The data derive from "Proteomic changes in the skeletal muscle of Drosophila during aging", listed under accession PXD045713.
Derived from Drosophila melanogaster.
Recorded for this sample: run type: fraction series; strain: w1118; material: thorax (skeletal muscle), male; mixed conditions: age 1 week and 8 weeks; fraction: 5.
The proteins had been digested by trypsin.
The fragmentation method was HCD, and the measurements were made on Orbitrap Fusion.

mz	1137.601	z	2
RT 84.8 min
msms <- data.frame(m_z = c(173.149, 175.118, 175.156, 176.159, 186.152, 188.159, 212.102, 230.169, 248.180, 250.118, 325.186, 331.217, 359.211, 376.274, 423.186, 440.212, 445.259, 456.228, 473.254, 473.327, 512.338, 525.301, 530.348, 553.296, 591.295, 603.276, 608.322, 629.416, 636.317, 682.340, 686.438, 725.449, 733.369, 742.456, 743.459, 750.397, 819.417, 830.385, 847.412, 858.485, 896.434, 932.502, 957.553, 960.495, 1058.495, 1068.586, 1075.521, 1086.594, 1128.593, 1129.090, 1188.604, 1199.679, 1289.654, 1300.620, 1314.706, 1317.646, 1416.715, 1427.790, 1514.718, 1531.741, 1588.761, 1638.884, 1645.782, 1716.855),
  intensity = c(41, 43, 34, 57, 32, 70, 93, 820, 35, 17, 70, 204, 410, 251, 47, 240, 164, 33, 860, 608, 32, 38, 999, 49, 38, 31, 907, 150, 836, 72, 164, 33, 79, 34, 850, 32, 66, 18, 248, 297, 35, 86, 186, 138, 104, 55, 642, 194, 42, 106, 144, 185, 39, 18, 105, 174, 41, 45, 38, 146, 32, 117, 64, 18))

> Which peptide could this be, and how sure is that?
[+229.1629]-ENYPNLDIEVDGGVGPK[+229.1629], 0.99

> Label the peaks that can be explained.
internal PN (212.10), intact tag (230.17), internal PNL (325.19), a1 (331.22), b1 (359.21), y1 (376.27), internal PNLD (440.21), a2 (445.26), b2-NH3 (456.23), b2 (473.25), y2 (473.33), y3-H2O (512.34), y3 (530.35), internal PNLDI (553.30), a3 (608.32), y4 (629.42), b3 (636.32), internal PNLDIE (682.34), y5 (686.44), b4 (733.37), y6 (743.46), a5 (819.42), b5-NH3 (830.39), b5 (847.41), y7 (858.49), a6 (932.50), y8 (957.55), b6 (960.50), b7-NH3 (1058.50), y9-H2O (1068.59), b7 (1075.52), y9 (1086.59), prec-H2O++ (1128.59), prec-NH3++ (1129.09), b8 (1188.60), y10 (1199.68), a9 (1289.65), b9-NH3 (1300.62), y11 (1314.71), b9 (1317.65), b10 (1416.72), y12 (1427.79), b11-NH3 (1514.72), b11 (1531.74), b12 (1588.76), y14 (1638.88), b13 (1645.78)

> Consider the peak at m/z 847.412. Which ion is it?
The peak at m/z 847.412 is b5: the first 5 residues (ENYPN), charge 1+.

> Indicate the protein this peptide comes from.
Ribulose-phosphate 3-epimerase (Rpe, Q95RV5), residues 164 to 180.